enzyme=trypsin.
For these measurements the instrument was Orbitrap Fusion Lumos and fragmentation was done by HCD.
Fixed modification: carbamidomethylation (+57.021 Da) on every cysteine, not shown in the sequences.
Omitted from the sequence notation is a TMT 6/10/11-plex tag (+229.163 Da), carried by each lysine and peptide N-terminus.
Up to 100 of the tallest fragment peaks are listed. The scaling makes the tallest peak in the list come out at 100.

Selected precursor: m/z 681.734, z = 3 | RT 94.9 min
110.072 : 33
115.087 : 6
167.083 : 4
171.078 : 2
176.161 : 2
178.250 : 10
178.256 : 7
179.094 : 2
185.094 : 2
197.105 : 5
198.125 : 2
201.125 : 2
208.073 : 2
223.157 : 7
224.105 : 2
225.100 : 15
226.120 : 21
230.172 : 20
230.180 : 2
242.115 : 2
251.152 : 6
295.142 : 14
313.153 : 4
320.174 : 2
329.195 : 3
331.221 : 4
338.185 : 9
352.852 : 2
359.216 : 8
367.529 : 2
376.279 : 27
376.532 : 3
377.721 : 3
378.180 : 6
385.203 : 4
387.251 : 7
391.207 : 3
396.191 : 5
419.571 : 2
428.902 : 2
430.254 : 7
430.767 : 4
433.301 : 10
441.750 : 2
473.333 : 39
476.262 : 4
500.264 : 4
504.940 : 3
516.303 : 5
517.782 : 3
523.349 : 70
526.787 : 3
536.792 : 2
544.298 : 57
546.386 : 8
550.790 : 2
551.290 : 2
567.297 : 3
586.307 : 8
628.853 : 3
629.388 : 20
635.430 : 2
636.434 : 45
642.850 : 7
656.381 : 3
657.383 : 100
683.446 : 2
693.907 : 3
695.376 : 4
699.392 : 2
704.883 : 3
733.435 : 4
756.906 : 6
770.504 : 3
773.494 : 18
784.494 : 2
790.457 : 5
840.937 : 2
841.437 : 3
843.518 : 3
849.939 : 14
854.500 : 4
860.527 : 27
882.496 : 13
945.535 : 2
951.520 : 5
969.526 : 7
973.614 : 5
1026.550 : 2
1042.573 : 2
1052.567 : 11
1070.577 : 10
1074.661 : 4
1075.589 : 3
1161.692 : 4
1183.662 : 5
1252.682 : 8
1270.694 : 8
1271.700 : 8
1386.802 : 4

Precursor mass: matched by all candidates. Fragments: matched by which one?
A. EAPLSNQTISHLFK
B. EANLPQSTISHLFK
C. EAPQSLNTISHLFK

Answer: B (EANLPQSTISHLFK). A count of matched b and y ions gives 15 for A, 21 for B and 15 for C.

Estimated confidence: 99%
Labelled peaks: 376.279 is y1, 523.349 is y2, 636.434 is y3, 773.494 is y4, 387.251 is y4(2+), 860.527 is y5, 430.767 is y5(2+), 973.614 is y6, 1074.661 is y7, 1161.692 is y8, 1386.802 is y10, 693.907 is y10(2+), 359.216 is b1, 430.254 is b2, 544.298 is b3, 657.383 is b4, 882.496 is b6, 969.526 is b7, 1070.577 is b8, 1183.662 is b9, 1270.694 is b10, 951.520 is b7-H2O, 1052.567 is b8-H2O, 1252.682 is b10-H2O, 695.376 is b11-H2O(2+), 331.221 is a1, 516.303 is a3, 629.388 is a4, 854.500 is a6, 197.105 is int. SH-CO, 198.125 is int. PQ-CO, 201.125 is int. IS, 223.157 is int. HL-CO, 225.100 is int. SH, 226.120 is int. PQ, 251.152 is int. HL, 295.142 is int. PQS-H2O, 313.153 is int. PQS, 320.174 is int. ISH-H2O, 338.185 is int. ISH, 110.072 is imm H, 230.172 is intact tag, 1271.700 is b10 13C